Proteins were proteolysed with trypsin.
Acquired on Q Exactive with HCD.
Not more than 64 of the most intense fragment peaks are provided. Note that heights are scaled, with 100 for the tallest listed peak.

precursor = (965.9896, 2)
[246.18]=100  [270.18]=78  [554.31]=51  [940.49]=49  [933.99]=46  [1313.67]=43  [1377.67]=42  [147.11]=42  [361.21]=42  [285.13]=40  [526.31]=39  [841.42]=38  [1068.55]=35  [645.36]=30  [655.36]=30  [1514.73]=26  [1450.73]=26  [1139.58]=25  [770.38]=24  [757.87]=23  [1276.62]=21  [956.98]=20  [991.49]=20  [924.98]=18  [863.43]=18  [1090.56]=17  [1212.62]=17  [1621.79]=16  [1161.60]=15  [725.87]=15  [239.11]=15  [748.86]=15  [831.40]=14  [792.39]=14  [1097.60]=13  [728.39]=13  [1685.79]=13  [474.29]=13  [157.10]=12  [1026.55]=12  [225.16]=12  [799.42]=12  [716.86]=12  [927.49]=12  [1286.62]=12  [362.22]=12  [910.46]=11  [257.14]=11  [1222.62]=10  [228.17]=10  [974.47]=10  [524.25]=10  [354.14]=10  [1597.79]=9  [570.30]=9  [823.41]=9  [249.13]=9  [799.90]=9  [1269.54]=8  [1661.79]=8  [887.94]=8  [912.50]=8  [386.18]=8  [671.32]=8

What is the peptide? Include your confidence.
1) GVIFHTDAVQAM(ox)GNLDVK, near certain

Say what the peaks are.
- y1, 147.11
- b2, 157.10
- y2-H2O, 228.17
- HT internal, 239.11
- y2, 246.18
- FH-CO internal, 257.14
- b3, 270.18
- FH internal, 285.13
- HTD internal, 354.14
- y3, 361.21
- FHT internal, 386.18
- y4, 474.29
- a5, 526.31
- b5, 554.31
- b11++, 570.30
- y6, 645.36
- b6, 655.36
- y14-CH4SO++, 725.87
- y7-CH4SO, 728.39
- y14-H2O++, 748.86
- y14++, 757.87
- b7, 770.38
- y7, 792.39
- b8-H2O, 823.41
- y15++, 831.40
- b8, 841.42
- y8, 863.43
- y16++, 887.94
- a9, 912.50
- y9-CH4SO, 927.49
- precursor-CH4SO++, 933.99
- b9, 940.49
- precursor-H2O++, 956.98
- y9-NH3, 974.47
- y9, 991.49
- y10-CH4SO, 1026.55
- b10, 1068.55
- y10, 1090.56
- y11-CH4SO, 1097.60
- b11, 1139.58
- y11, 1161.60
- y12-CH4SO, 1212.62
- b12-CH4SO, 1222.62
- y12, 1276.62
- b12, 1286.62
- y13-CH4SO, 1313.67
- y13, 1377.67
- y14-CH4SO, 1450.73
- y14, 1514.73
- y15-CH4SO, 1597.79
- b16-CH4SO, 1621.79
- y15, 1661.79
- b16, 1685.79

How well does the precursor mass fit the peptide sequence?
The computed m/z is 965.9882; the error is therefore +1.4 ppm.

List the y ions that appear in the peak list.
y1, y2, y3, y4, y6, y7, y8, y9, y10, y11, y12, y13, y14, y15 and y16.

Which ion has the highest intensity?
The identity of the m/z 246.18 peak is y2: the last 2 residues (VK), charge 1+.